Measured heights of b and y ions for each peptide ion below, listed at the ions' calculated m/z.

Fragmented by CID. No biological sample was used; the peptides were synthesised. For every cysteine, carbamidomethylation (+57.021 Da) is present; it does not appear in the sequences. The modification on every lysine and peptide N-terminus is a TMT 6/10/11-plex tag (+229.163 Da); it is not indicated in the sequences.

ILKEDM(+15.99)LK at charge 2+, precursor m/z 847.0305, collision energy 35
pic 343.2543 intensité 6 b1
pic 376.2757 intensité 20 y1
pic 456.3383 intensité 6 b2
pic 489.3598 intensité 7 y2
pic 529.3365 intensité 14 b5²⁺
pic 602.8542 intensité 6 b6²⁺
pic 619.3649 intensité 4 y6²⁺
pic 636.3952 intensité 55 y3
pic 659.3962 intensité 6 b7²⁺
pic 675.9070 intensité 13 y7²⁺
pic 751.4221 intensité 9 y4
pic 813.5963 intensité 16 b3
pic 880.4647 intensité 7 y5
pic 942.6389 intensité 16 b4
pic 1057.6658 intensité 100 b5
pic 1204.7012 intensité 5 b6
pic 1237.7227 intensité 8 y6
pic 1317.7853 intensité 10 b7
pic 1350.8066 intensité 11 y7

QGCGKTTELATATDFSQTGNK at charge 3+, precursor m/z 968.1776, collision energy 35
pic 358.2288 intensité 4 b1
pic 376.2757 intensité 14 y1
pic 490.3187 intensité 7 y2
pic 505.7770 intensité 2 y7²⁺
pic 545.8076 intensité 6 b6²⁺
pic 547.3401 intensité 24 y3
pic 563.2905 intensité 2 y8²⁺
pic 575.2809 intensité 2 b3
pic 596.3314 intensité 5 b7²⁺
pic 648.3878 intensité 31 y4
pic 649.3329 intensité 8 y10²⁺
pic 660.8527 intensité 30 b8²⁺
pic 699.8568 intensité 5 y11²⁺
pic 717.3948 intensité 46 b9²⁺
pic 735.3753 intensité 2 y12²⁺
pic 752.9133 intensité 64 b10²⁺
pic 776.4464 intensité 18 y5
pic 791.9174 intensité 5 y13²⁺
pic 803.4372 intensité 26 b11²⁺
pic 838.9557 intensité 44 b12²⁺
pic 856.4387 intensité 4 y14²⁺
pic 863.4784 intensité 37 y6
pic 889.4796 intensité 32 b13²⁺
pic 906.9625 intensité 1 y15²⁺
pic 946.9930 intensité 100 b14²⁺
pic 989.5602 intensité 6 b5
pic 1010.5468 intensité 54 y7
pic 1020.5272 intensité 33 b15²⁺
pic 1064.0432 intensité 31 b16²⁺
pic 1090.6079 intensité 5 b6
pic 1125.5737 intensité 23 y8
pic 1128.0725 intensité 31 b17²⁺
pic 1164.6260 intensité 6 y18²⁺
pic 1178.5964 intensité 17 b18²⁺
pic 1191.6556 intensité 2 b7
pic 1207.1072 intensité 7 b19²⁺
pic 1226.6215 intensité 30 y9
pic 1244.6414 intensité 2 y19²⁺
pic 1264.1285 intensité 11 b20²⁺
pic 1273.1521 intensité 7 y20²⁺
pic 1297.6586 intensité 13 y10
pic 1320.6982 intensité 11 b8
pic 1398.7063 intensité 13 y11
pic 1433.7822 intensité 6 b9
pic 1469.7434 intensité 7 y12
pic 1504.8193 intensité 7 b10
pic 1582.8274 intensité 4 y13
pic 1605.8671 intensité 1 b11
pic 1676.9042 intensité 1 b12
pic 1777.9519 intensité 4 b13

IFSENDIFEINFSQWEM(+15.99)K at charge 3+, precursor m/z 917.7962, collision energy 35
pic 343.2543 intensité 11 b1
pic 376.2757 intensité 56 y1
pic 419.7202 intensité 3 y4²⁺
pic 483.7495 intensité 6 y5²⁺
pic 490.3227 intensité 14 b2
pic 523.3112 intensité 39 y2
pic 527.2654 intensité 8 y6²⁺
pic 577.3547 intensité 14 b3
pic 600.7997 intensité 14 y7²⁺
pic 652.3537 intensité 64 y3
pic 657.8211 intensité 14 y8²⁺
pic 706.3973 intensité 22 b4
pic 714.3632 intensité 19 y9²⁺
pic 778.8845 intensité 8 y10²⁺
pic 820.4402 intensité 17 b5
pic 838.4330 intensité 97 y4
pic 852.4186 intensité 36 y11²⁺
pic 935.4672 intensité 31 b6
pic 966.4916 intensité 39 y5
pic 1023.4956 intensité 6 y14²⁺
pic 1048.5513 intensité 94 b7
pic 1053.5237 intensité 100 y6
pic 1088.0170 intensité 3 y15²⁺
pic 1131.5330 intensité 8 y16²⁺
pic 1195.6196 intensité 33 b8
pic 1200.5920 intensité 31 y7
pic 1314.6350 intensité 31 y8
pic 1324.6622 intensité 44 b9
pic 1427.7190 intensité 6 y9
pic 1437.7463 intensité 47 b10
pic 1551.7892 intensité 11 b11
pic 1556.7616 intensité 3 y10
pic 1698.8577 intensité 6 b12
pic 1785.8896 intensité 3 b13
pic 1913.9482 intensité 3 b14

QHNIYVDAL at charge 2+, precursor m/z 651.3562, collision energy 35
pic 318.1660 intensité 1 y3
pic 361.7110 intensité 14 b4²⁺
pic 417.2344 intensité 1 y4
pic 443.2426 intensité 27 b5²⁺
pic 472.7455 intensité 1 y8²⁺
pic 492.7769 intensité 23 b6²⁺
pic 495.2877 intensité 2 b2
pic 550.2903 intensité 100 b7²⁺
pic 580.2977 intensité 5 y5
pic 585.8089 intensité 92 b8²⁺
pic 609.3306 intensité 3 b3
pic 722.4147 intensité 16 b4
pic 885.4780 intensité 8 b5
pic 984.5464 intensité 6 b6

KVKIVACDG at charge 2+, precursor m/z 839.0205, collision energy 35
pic 521.2025 intensité 1 y5
pic 545.8101 intensité 3 y8²⁺
pic 578.9229 intensité 20 b4²⁺
pic 587.4281 intensité 10 b1
pic 628.4571 intensité 25 b5²⁺
pic 663.9756 intensité 16 b6²⁺
pic 686.4965 intensité 4 b2
pic 743.9910 intensité 15 b7²⁺
pic 801.5045 intensité 100 b8²⁺
pic 991.5444 intensité 5 y7
pic 1043.7544 intensité 2 b3
pic 1090.6128 intensité 7 y8
pic 1156.8385 intensité 2 b4
pic 1255.9069 intensité 2 b5
pic 1326.9440 intensité 1 b6

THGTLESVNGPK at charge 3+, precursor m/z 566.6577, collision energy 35
pic 237.1679 intensité 14 y2²⁺
pic 265.6786 intensité 5 y3²⁺
pic 313.6766 intensité 6 b4²⁺
pic 322.7001 intensité 3 y4²⁺
pic 331.2179 intensité 2 b1
pic 370.2186 intensité 3 b5²⁺
pic 376.2757 intensité 38 y1
pic 434.7399 intensité 23 b6²⁺
pic 468.2768 intensité 8 b2
pic 473.3285 intensité 70 y2
pic 478.2560 intensité 38 b7²⁺
pic 480.2716 intensité 2 y7²⁺
pic 525.2983 intensité 9 b3
pic 527.7902 intensité 97 b8²⁺
pic 530.3500 intensité 100 y3
pic 536.8137 intensité 12 y8²⁺
pic 584.8116 intensité 84 b9²⁺
pic 587.3375 intensité 8 y9²⁺
pic 613.3223 intensité 73 b10²⁺
pic 615.8482 intensité 2 y10²⁺
pic 626.3459 intensité 8 b4
pic 644.3929 intensité 67 y4
pic 661.8488 intensité 5 b11²⁺
pic 684.3777 intensité 5 y11²⁺
pic 739.4300 intensité 3 b5
pic 743.4613 intensité 6 y5
pic 830.4933 intensité 9 y6
pic 868.4726 intensité 3 b6
pic 955.5046 intensité 3 b7
pic 959.5359 intensité 3 y7
pic 1054.5730 intensité 8 b8
pic 1072.6200 intensité 2 y8

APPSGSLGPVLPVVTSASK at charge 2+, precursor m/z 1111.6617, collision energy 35
pic 376.2757 intensité 6 y1
pic 463.3078 intensité 3 y2
pic 534.3448 intensité 2 y3
pic 621.3769 intensité 3 y4
pic 639.3663 intensité 2 b5
pic 722.4246 intensité 5 y5
pic 726.3984 intensité 2 b6
pic 792.4821 intensité 3 y14²⁺
pic 821.4930 intensité 4 y6
pic 839.4824 intensité 6 b7
pic 896.5039 intensité 6 b8
pic 920.5614 intensité 2 y7
pic 961.5616 intensité 100 y18²⁺
pic 1017.6142 intensité 22 y8
pic 1092.6251 intensité 4 b10
pic 1130.6982 intensité 5 y9
pic 1205.7091 intensité 10 b11
pic 1326.8195 intensité 10 y11
pic 1383.8409 intensité 10 y12
pic 1401.8303 intensité 4 b13
pic 1496.9249 intensité 3 y13
pic 1500.8987 intensité 2 b14
pic 1583.9570 intensité 2 y14
pic 1601.9464 intensité 1 b15
pic 1640.9784 intensité 2 y15
pic 1728.0105 intensité 2 y16
pic 1760.0155 intensité 1 b17
pic 1825.0632 intensité 1 y17
pic 1847.0476 intensité 3 b18
pic 1922.1160 intensité 6 y18

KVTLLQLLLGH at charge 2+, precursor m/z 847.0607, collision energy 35
pic 326.1823 intensité 5 y3
pic 439.2664 intensité 3 y4
pic 507.3598 intensité 5 b5²⁺
pic 552.3504 intensité 3 y5
pic 571.3891 intensité 44 b6²⁺
pic 587.4281 intensité 5 b1
pic 627.9311 intensité 100 b7²⁺
pic 680.4090 intensité 2 y6
pic 684.4731 intensité 77 b8²⁺
pic 686.4965 intensité 5 b2
pic 741.0152 intensité 46 b9²⁺
pic 769.5259 intensité 55 b10²⁺
pic 787.5442 intensité 14 b3
pic 793.4930 intensité 3 y7
pic 900.6282 intensité 6 b4
pic 1007.6248 intensité 2 y9
pic 1013.7123 intensité 9 b5
pic 1106.6932 intensité 2 y10
pic 1141.7709 intensité 10 b6
pic 1254.8550 intensité 13 b7
pic 1367.9391 intensité 20 b8
pic 1481.0231 intensité 20 b9
pic 1538.0446 intensité 17 b10

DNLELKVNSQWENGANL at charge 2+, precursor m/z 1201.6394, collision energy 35
pic 345.1971 intensité 3 b1
pic 459.2401 intensité 4 b2
pic 572.3242 intensité 5 b3
pic 692.9136 intensité 6 b8²⁺
pic 701.3668 intensité 15 b4
pic 736.4297 intensité 3 b9²⁺
pic 800.4590 intensité 20 b10²⁺
pic 803.3682 intensité 2 y7
pic 814.4508 intensité 7 b5
pic 893.4986 intensité 21 b11²⁺
pic 958.0199 intensité 40 b12²⁺
pic 972.5231 intensité 2 y15²⁺
pic 1015.0414 intensité 100 b13²⁺
pic 1018.4589 intensité 1 y9
pic 1029.5446 intensité 3 y16²⁺
pic 1043.5521 intensité 24 b14²⁺
pic 1079.0707 intensité 35 b15²⁺
pic 1136.0922 intensité 50 b16²⁺
pic 1171.7087 intensité 21 b6
pic 1270.7771 intensité 15 b7
pic 1384.8201 intensité 11 b8
pic 1471.8521 intensité 4 b9
pic 1588.8281 intensité 2 y12
pic 1599.9106 intensité 9 b10
pic 1701.9121 intensité 3 y13
pic 1785.9900 intensité 4 b11
pic 1830.9547 intensité 1 y14
pic 1915.0326 intensité 3 b12

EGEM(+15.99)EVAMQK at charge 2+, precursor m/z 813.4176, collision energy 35
pic 359.2128 intensité 48 b1
pic 376.2757 intensité 64 y1
pic 403.2438 intensité 1 y5²⁺
pic 416.2343 intensité 12 b2
pic 504.3343 intensité 50 y2
pic 545.2769 intensité 94 b3
pic 635.3748 intensité 59 y3
pic 692.3123 intensité 15 b4
pic 706.4119 intensité 100 y4
pic 805.4803 intensité 92 y5
pic 821.3549 intensité 21 b5
pic 920.4233 intensité 41 b6
pic 934.5229 intensité 27 y6
pic 991.4604 intensité 32 b7
pic 1081.5583 intensité 28 y7
pic 1122.5009 intensité 23 b8
pic 1210.6010 intensité 2 y8
pic 1250.5594 intensité 23 b9
pic 1267.6224 intensité 24 y9

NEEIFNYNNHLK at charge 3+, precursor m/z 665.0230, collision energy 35
pic 313.7130 intensité 19 y3²⁺
pic 344.2131 intensité 13 b1
pic 370.7345 intensité 7 y4²⁺
pic 376.2757 intensité 82 y1
pic 427.7559 intensité 8 y5²⁺
pic 473.2557 intensité 10 b2
pic 489.3598 intensité 100 y2
pic 509.2876 intensité 10 y6²⁺
pic 566.3090 intensité 10 y7²⁺
pic 602.2983 intensité 25 b3
pic 626.4187 intensité 35 y3
pic 639.8433 intensité 5 y8²⁺
pic 696.3853 intensité 8 y9²⁺
pic 715.3824 intensité 48 b4
pic 740.4617 intensité 18 y4
pic 752.8546 intensité 66 b10²⁺
pic 760.9066 intensité 6 y10²⁺
pic 809.3966 intensité 30 b11²⁺
pic 825.4279 intensité 2 y11²⁺
pic 854.5046 intensité 14 y5
pic 862.4508 intensité 27 b5
pic 976.4937 intensité 37 b6
pic 1017.5679 intensité 4 y6
pic 1131.6108 intensité 2 y7
pic 1139.5570 intensité 13 b7
pic 1253.6000 intensité 10 b8
pic 1367.6429 intensité 13 b9

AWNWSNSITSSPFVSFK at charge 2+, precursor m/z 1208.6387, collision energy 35
pic 376.2757 intensité 13 y1
pic 487.2866 intensité 12 b2
pic 523.3442 intensité 18 y2
pic 601.3296 intensité 29 b3
pic 610.3762 intensité 61 y3
pic 709.4446 intensité 17 y4
pic 787.4089 intensité 27 b4
pic 856.5130 intensité 8 y5
pic 874.4409 intensité 16 b5
pic 908.4776 intensité 2 y14²⁺
pic 953.5658 intensité 100 y6
pic 965.4990 intensité 2 y15²⁺
pic 988.4838 intensité 28 b6
pic 1040.5978 intensité 46 y7
pic 1058.5387 intensité 8 y16²⁺
pic 1075.5159 intensité 40 b7
pic 1127.6299 intensité 43 y8
pic 1188.6000 intensité 24 b8
pic 1228.6775 intensité 59 y9
pic 1289.6476 intensité 27 b9
pic 1341.7616 intensité 21 y10
pic 1376.6797 intensité 18 b10
pic 1428.7936 intensité 26 y11
pic 1463.7117 intensité 31 b11
pic 1542.8365 intensité 15 y12
pic 1629.8685 intensité 30 y13
pic 1707.8329 intensité 9 b13
pic 1806.9012 intensité 20 b14
pic 1815.9479 intensité 10 y14
pic 1893.9332 intensité 7 b15
pic 1929.9908 intensité 10 y15